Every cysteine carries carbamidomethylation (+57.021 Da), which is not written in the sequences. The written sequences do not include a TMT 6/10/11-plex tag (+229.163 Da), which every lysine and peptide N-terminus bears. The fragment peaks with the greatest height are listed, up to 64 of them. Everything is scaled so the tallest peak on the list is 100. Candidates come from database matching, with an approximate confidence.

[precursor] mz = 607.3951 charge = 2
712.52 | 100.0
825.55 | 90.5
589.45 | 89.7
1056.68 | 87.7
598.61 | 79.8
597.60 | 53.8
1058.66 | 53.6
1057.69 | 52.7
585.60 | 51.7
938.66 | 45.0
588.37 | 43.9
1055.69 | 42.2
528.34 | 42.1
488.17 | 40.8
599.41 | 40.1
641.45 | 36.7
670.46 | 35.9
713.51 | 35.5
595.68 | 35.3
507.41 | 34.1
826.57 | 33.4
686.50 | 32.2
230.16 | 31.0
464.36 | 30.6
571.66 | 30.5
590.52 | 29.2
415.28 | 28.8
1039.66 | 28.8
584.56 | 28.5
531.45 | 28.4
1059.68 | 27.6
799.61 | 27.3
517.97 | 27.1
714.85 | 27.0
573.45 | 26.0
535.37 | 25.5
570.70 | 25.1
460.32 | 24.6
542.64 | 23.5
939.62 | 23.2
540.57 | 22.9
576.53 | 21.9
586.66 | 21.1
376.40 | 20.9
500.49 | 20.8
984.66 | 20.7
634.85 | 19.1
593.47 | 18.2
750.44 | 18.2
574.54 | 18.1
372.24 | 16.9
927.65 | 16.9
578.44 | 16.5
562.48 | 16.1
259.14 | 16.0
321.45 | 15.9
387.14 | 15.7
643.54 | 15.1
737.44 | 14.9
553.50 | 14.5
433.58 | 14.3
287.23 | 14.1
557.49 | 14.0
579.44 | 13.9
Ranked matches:
1) GQILALLTR (99%)
Chemical formula: C52[13C]4H101N14[15N]O14; Theoretical neutral mass: 1212.7757 Da; Matched intensity: 36%; Bonds covered: 8 of 8; Observed mass: 1212.776 Da
Peak assignments: 573.45 -> y5, 686.50 -> y6, 799.61 -> y7, 927.65 -> y8, 464.36 -> y8 2+, 287.23 -> b1, 415.28 -> b2, 528.34 -> b3, 641.45 -> b4, 712.52 -> b5, 825.55 -> b6, 938.66 -> b7, 1039.66 -> b8, 372.24 -> y3-NH3, 500.49 -> a3, 259.14 -> a1 or y2-NH3, 598.61 -> prec-H2O 2+, 713.51 -> b5 iso1, 826.57 -> b6 iso1, 939.62 -> b7 iso1

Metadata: In terms of species, the sample is from Synechococcus elongatus PCC 7942 = FACHB-805. Experimental condition: strain: PCC 7942; time: dusk; extract: insoluble pellet fraction. The proteins underwent trypsin digestion. The measurements used Orbitrap Fusion Lumos as the mass spectrometer and CID for fragmentation. MS2 resolution: low (0.5 m/z tolerance).